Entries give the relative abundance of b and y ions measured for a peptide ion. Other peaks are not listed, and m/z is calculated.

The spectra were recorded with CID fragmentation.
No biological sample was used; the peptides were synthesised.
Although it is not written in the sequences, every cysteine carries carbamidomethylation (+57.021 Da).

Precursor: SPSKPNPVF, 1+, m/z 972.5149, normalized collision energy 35
1. 362.207;398 y3
2. 400.219;173 b4
3. 476.250;46 y4
4. 497.272;28 b5
5. 573.303;999 y5
6. 611.315;372 b6
7. 701.398;331 y6
8. 708.367;41 b7
9. 788.430;467 y7
10. 807.436;845 b8
11. 885.483;80 y8

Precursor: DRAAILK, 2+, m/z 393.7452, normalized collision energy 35
1. 147.113;240 y1
2. 207.608;13 b4^2+
3. 258.181;57 y5^2+
4. 260.197;126 y2
5. 264.150;89 b5^2+
6. 272.135;66 b2
7. 320.692;100 b6^2+
8. 336.232;999 y6^2+
9. 343.172;102 b3
10. 414.210;69 b4
11. 444.318;53 y4
12. 515.355;59 y5
13. 527.294;355 b5
14. 640.378;754 b6
15. 671.456;25 y6

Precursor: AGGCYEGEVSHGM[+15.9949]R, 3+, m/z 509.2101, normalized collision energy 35
1. 175.119;14 y1
2. 186.087;29 b3
3. 190.092;4 y3^2+
4. 258.621;12 y4^2+
5. 302.137;19 y5^2+
6. 322.154;6 y2
7. 346.118;75 b4
8. 351.671;41 y6^2+
9. 379.176;53 y3
10. 416.193;9 y7^2+
11. 444.703;332 y8^2+
12. 509.181;1 b5
13. 509.225;1 y9^2+
14. 516.235;31 y4
15. 574.227;7 b11^2+
16. 590.756;999 y10^2+
17. 602.738;1 b12^2+
18. 603.267;63 y5
19. 638.224;56 b6
20. 670.772;154 y11^2+
21. 676.256;4 b13^2+
22. 695.245;16 b7
23. 699.282;713 y12^2+
24. 702.335;18 y6
25. 727.793;499 y13^2+
26. 824.288;18 b8
27. 831.378;1 y7
28. 888.399;6 y8
29. 923.356;4 b9
30. 1010.388;1 b10

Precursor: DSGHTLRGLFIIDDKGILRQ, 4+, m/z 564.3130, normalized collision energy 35
1. 199.077;3 b4^2+
2. 203.066;6 b2
3. 238.826;1 y6^3+
4. 256.465;1 b7^3+
5. 260.088;1 b3
6. 265.176;3 y4^2+
7. 277.168;1 y7^3+
8. 293.687;16 y5^2+
9. 303.178;21 y2
10. 306.143;1 b6^2+
11. 313.167;1 b9^3+
12. 353.205;3 y9^3+
13. 357.735;120 y6^2+
14. 362.189;4 b10^3+
15. 384.193;26 b7^2+
16. 390.900;3 y10^3+
17. 397.147;42 b4
18. 399.884;3 b11^3+
19. 412.704;11 b8^2+
20. 415.248;999 y7^2+
21. 416.262;240 y3
22. 469.246;77 b9^2+
23. 472.762;25 y8^2+
24. 477.617;6 y12^3+
25. 496.624;5 y13^3+
26. 498.194;26 b5
27. 514.263;161 b14^3+
28. 529.304;155 y9^2+
29. 529.346;155 y4
30. 542.780;122 b10^2+
31. 548.658;46 y14^3+
32. 556.962;7 b15^3+
33. 575.969;14 b16^3+
34. 586.353;695 y15^3+
35. 586.367;695 y5
36. 599.322;346 b11^2+
37. 611.278;10 b6
38. 613.664;7 b17^3+
39. 651.358;8 b18^3+
40. 655.864;189 b12^2+
41. 659.380;115 y11^2+
42. 665.721;99 y17^3+
43. 703.392;62 b19^3+
44. 713.378;935 b13^2+
45. 713.739;935 y19^3+
46. 714.462;294 y6
47. 715.922;12 y12^2+
48. 744.433;43 y13^2+
49. 767.379;11 b7
50. 770.891;209 b14^2+
51. 822.483;4 y14^2+
52. 824.401;5 b8
53. 829.489;8 y7
54. 834.939;37 b15^2+
55. 863.450;8 b16^2+
56. 929.549;11 y16^2+
57. 937.485;43 b9
58. 944.516;14 y8
59. 1026.589;1 y18^2+
60. 1054.584;1 b19^2+
61. 1057.600;4 y9
62. 1084.553;31 b10
63. 1170.684;1 y10
64. 1197.637;14 b11
65. 1310.722;1 b12
66. 1425.749;1 b13
67. 1487.858;1 y13
68. 1540.775;1 b14

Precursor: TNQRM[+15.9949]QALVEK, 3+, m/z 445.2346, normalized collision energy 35
1. 147.113;23 y1
2. 188.116;7 y3^2+
3. 216.098;117 b2
4. 244.658;5 y4^2+
5. 250.632;19 b4^2+
6. 276.155;21 y2
7. 280.176;4 y5^2+
8. 324.150;39 b5^2+
9. 344.156;27 b3
10. 344.205;27 y6^2+
11. 375.224;112 y3
12. 388.179;149 b6^2+
13. 480.240;58 b8^2+
14. 488.308;301 y4
15. 495.774;337 y8^2+
16. 500.258;16 b4
17. 529.774;37 b9^2+
18. 559.803;999 y9^2+
19. 594.296;50 b10^2+
20. 616.824;184 y10^2+
21. 647.293;37 b5
22. 687.404;48 y6
23. 775.352;6 b6
24. 834.439;19 y7
25. 846.389;4 b7
26. 959.473;5 b8
27. 990.540;2 y8
28. 1058.541;1 b9

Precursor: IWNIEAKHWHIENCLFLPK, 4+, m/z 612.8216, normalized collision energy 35
1. 244.166;49 y2
2. 252.663;5 y4^2+
3. 300.171;53 b2
4. 309.205;1 y5^2+
5. 331.515;3 b8^3+
6. 357.250;21 y3
7. 389.220;11 y6^2+
8. 414.214;20 b3
9. 424.225;11 y10^3+
10. 428.240;9 b7^2+
11. 439.228;13 b10^3+
12. 446.241;10 y7^2+
13. 486.252;11 y11^3+
14. 504.318;104 y4
15. 519.937;41 b12^3+
16. 527.298;37 b4
17. 531.938;48 y12^3+
18. 557.951;33 b13^3+
19. 567.305;40 y9^2+
20. 589.809;22 b9^2+
21. 598.315;195 y14^3+
22. 617.402;10 y5
23. 635.834;25 y10^2+
24. 641.330;40 y15^3+
25. 656.340;31 b5
26. 658.338;46 b10^2+
27. 679.024;52 y16^3+
28. 714.880;33 b11^2+
29. 717.039;999 y17^3+
30. 727.377;11 b6
31. 735.707;32 b17^3+
32. 768.058;29 b18^3+
33. 777.433;25 y6
34. 779.065;888 y18^3+
35. 779.402;888 b12^2+
36. 797.403;76 y12^2+
37. 836.423;40 b13^2+
38. 855.472;8 b7
39. 861.451;25 y13^2+
40. 891.476;28 y7
41. 896.969;26 y14^2+
42. 916.438;105 b14^2+
43. 972.981;29 b15^2+
44. 992.531;2 b8
45. 1018.033;9 y16^2+
46. 1020.518;19 y8
47. 1046.515;54 b16^2+
48. 1103.057;5 b17^2+
49. 1133.602;9 y9
50. 1151.583;1 b18^2+
51. 1270.661;3 y10

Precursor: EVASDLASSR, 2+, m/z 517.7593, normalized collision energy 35
1. 175.119;38 y1
2. 229.118;110 b2
3. 262.151;244 y2
4. 300.155;25 b3
5. 324.669;1 y6^2+
6. 349.183;999 y3
7. 368.185;33 y7^2+
8. 387.187;71 b4
9. 403.704;317 y8^2+
10. 420.220;991 y4
11. 453.238;18 y9^2+
12. 502.214;47 b5
13. 533.304;338 y5
14. 615.298;58 b6
15. 648.331;350 y6
16. 686.336;75 b7
17. 735.363;284 y7
18. 773.368;27 b8
19. 806.400;449 y8
20. 860.400;6 b9

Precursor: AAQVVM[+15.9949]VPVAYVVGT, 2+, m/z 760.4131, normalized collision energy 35
1. 271.140;71 b3
2. 276.155;45 y3
3. 370.208;171 b4
4. 375.224;46 y4
5. 469.277;274 b5
6. 538.287;77 y5
7. 609.324;58 y6
8. 616.312;289 b6
9. 708.393;18 y7
10. 715.381;999 b7
11. 805.445;728 y8
12. 812.433;8 b8
13. 904.514;161 y9
14. 911.502;116 b9
15. 982.539;173 b10
16. 1051.549;106 y10
17. 1145.602;261 b11
18. 1150.618;124 y11
19. 1244.671;300 b12
20. 1249.686;86 y12
21. 1343.739;46 b13
22. 1400.761;1 b14

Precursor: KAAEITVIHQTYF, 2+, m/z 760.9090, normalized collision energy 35
1. 271.176;10 b3
2. 329.150;57 y2
3. 357.213;23 b7^2+
4. 400.219;36 b4
5. 430.197;47 y3
6. 454.237;37 y7^2+
7. 482.285;57 b9^2+
8. 513.303;147 b5
9. 546.314;262 b10^2+
10. 558.256;95 y4
11. 561.303;51 y9^2+
12. 596.838;758 b11^2+
13. 614.351;120 b6
14. 661.343;69 y11^2+
15. 678.370;999 b12^2+
16. 695.315;521 y5
17. 713.419;311 b7
18. 808.399;290 y6
19. 826.503;365 b8
20. 907.467;71 y7
21. 963.562;280 b9
22. 1008.515;213 y8
23. 1091.621;211 b10
24. 1121.599;95 y9
25. 1192.668;71 b11
26. 1250.642;28 y10
27. 1321.679;69 y11
28. 1355.732;4 b12
29. 1392.716;124 y12

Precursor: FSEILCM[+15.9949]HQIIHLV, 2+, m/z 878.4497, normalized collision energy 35
1. 364.150;67 b3
2. 368.229;101 y3
3. 430.261;6 y7^2+
4. 477.234;83 b4
5. 481.313;43 y4
6. 503.779;2 y8^2+
7. 590.318;10 b5
8. 594.397;75 y5
9. 638.297;32 b10^2+
10. 640.336;76 y10^2+
11. 694.839;40 b11^2+
12. 696.878;61 y11^2+
13. 722.456;54 y6
14. 750.349;20 b6
15. 761.399;100 y12^2+
16. 763.368;700 b12^2+
17. 804.915;128 y13^2+
18. 819.910;999 b13^2+
19. 859.515;85 y7
20. 897.384;30 b7
21. 1006.550;90 y8
22. 1034.443;51 b8
23. 1162.502;127 b9
24. 1166.581;164 y9
25. 1275.586;112 b10
26. 1279.665;133 y10
27. 1388.670;208 b11
28. 1521.792;7 y12
29. 1525.729;34 b12

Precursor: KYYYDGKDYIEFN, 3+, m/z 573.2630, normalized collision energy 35
1. 228.118;7 b3^2+
2. 280.129;175 y2
3. 292.166;7 b2
4. 367.163;4 b5^2+
5. 409.172;97 y3
6. 455.229;34 b3
7. 459.721;10 b7^2+
8. 517.235;17 b8^2+
9. 522.256;52 y4
10. 550.748;25 y9^2+
11. 598.767;105 b9^2+
12. 618.292;30 b4
13. 632.280;4 y10^2+
14. 655.309;382 b10^2+
15. 685.319;6 y5
16. 713.812;5 y11^2+
17. 719.830;730 b11^2+
18. 733.319;31 b5
19. 790.341;10 b6
20. 793.364;999 b12^2+
21. 800.346;10 y6
22. 918.436;7 b7
23. 928.441;2 y7
24. 985.463;5 y8
25. 1033.463;2 b8
26. 1100.490;1 y9
27. 1196.526;1 b9
28. 1263.553;1 y10
29. 1309.610;1 b10
30. 1438.652;1 b11

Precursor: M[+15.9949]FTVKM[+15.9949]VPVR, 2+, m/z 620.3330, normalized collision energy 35
1. 175.119;28 y1
2. 274.187;19 y2
3. 295.111;367 b2
4. 309.176;13 y5^2+
5. 312.165;12 b5^2+
6. 371.240;531 y3
7. 373.223;102 y6^2+
8. 396.159;208 b3
9. 422.757;124 y7^2+
10. 435.217;10 b7^2+
11. 470.309;999 y4
12. 473.281;800 y8^2+
13. 483.743;34 b8^2+
14. 495.227;82 b4
15. 533.277;64 b9^2+
16. 623.322;8 b5
17. 745.439;960 y6
18. 770.358;68 b6
19. 844.507;637 y7
20. 869.426;235 b7
21. 945.555;584 y8
22. 966.479;18 b8
23. 1065.547;116 b9
24. 1092.623;140 y9

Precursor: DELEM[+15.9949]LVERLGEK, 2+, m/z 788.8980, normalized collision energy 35
1. 245.077;83 b2
2. 276.155;26 y2
3. 333.177;111 y3
4. 358.161;85 b3
5. 366.206;4 y6^2+
6. 446.261;117 y4
7. 472.282;14 y8^2+
8. 487.203;88 b4
9. 545.800;87 y9^2+
10. 566.271;76 b9^2+
11. 602.362;396 y5
12. 610.321;90 y10^2+
13. 634.239;49 b5
14. 651.324;23 b11^2+
15. 666.863;398 y11^2+
16. 731.385;999 y12^2+
17. 731.405;999 y6
18. 747.323;220 b6
19. 830.473;534 y7
20. 846.391;54 b7
21. 943.557;312 y8
22. 975.434;49 b8
23. 1090.593;163 y9
24. 1131.535;122 b9
25. 1219.635;70 y10
26. 1244.619;154 b10
27. 1301.641;105 b11
28. 1332.719;24 y11
29. 1430.683;198 b12